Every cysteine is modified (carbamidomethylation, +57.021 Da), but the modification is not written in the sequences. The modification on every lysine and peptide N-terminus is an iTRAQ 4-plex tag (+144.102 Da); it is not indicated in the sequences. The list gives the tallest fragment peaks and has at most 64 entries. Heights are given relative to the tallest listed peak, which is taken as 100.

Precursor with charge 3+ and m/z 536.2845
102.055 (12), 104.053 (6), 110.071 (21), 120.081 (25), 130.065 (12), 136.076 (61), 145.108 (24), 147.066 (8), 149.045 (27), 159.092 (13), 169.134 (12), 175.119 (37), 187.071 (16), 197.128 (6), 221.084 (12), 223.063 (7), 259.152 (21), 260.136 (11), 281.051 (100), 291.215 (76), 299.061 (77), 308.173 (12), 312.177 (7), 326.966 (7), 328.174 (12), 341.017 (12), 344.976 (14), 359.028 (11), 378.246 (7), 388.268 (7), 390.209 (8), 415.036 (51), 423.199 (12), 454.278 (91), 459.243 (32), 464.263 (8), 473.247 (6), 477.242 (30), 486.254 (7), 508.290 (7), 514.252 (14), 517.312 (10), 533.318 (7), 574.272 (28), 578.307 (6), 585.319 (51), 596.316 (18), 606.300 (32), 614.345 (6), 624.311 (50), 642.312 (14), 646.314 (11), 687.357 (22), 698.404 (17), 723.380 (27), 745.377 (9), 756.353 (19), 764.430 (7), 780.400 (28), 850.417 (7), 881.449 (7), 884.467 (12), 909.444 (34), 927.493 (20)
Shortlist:
#1 STGSFVGELMYK | 0.99
Mods: only the fixed ones
Molecular formula: C67[13C]6H115N15[15N]2O21S
Monoisotopic mass: 1605.8316 Da
Precursor mass error: +0.0 ppm
Explained intensity: 46%
Backbone bonds with an ion: 10 of 11
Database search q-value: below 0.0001
From protein: Electrogenic aspartate/glutamate antiporter SLC25A13, mitochondrial (Slc25a13, Q9QXX4)
Protein positions: 362-373
Species: Mus musculus
Neutral mass: 1605.832 Da
Fragment assignments:
| m/z | ion |
|---|---|
| 454.278 | y2 |
| 291.215 | y1 |
| 136.076 | imm Y |
| 585.319 | y3 |
| 624.311 | b5 |
| 909.444 | b8 |
| 606.300 | b5-H2O |
| 459.243 | y11(3+) |
| 477.242 | b4 |
| 780.400 | b7 |
| 723.380 | b6 |
| 120.081 | imm F |
| 145.108 | whole tag |
| 596.316 | a5 |
| 698.404 | y4 |
| 102.055 | imm E |
| 884.467 | y6 |
| 390.209 | b3 |
| 881.449 | a8 |
| 104.053 | imm M |

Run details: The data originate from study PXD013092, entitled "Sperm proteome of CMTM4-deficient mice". The sample was obtained from Mus musculus. Conditions of this sample: material: sperm; itraq mix: Cmtm4 knockout and wild type. For digestion, trypsin was used. The instrument used was Q Exactive.